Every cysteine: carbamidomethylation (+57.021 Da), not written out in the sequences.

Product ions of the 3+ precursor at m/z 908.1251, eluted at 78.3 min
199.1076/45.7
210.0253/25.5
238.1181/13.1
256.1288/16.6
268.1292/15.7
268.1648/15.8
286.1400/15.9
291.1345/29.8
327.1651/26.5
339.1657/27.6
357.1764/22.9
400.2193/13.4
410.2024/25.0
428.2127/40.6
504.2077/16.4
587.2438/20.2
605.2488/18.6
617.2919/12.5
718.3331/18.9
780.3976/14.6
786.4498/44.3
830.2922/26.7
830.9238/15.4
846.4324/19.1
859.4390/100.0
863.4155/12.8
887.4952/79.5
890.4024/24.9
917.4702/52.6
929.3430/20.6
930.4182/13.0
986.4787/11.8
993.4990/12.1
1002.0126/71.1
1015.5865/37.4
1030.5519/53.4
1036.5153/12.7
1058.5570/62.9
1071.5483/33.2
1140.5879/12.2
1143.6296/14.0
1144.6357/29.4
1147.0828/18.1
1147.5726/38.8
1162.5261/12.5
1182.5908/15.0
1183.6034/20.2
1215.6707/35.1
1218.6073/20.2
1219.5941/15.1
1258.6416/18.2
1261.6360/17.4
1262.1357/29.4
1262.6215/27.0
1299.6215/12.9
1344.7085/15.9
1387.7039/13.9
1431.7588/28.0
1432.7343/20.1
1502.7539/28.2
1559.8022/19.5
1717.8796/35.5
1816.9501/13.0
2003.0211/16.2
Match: unidentified

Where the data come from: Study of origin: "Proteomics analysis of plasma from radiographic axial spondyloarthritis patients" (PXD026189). The analysed material came from Homo sapiens. Conditions of this sample: material: depleted plasma; treatment: adalimumab; clinical group: axial spondyloarthritis, non-responder. The peptides come from proteins digested with trypsin. Instrument for these spectra: Q Exactive HF.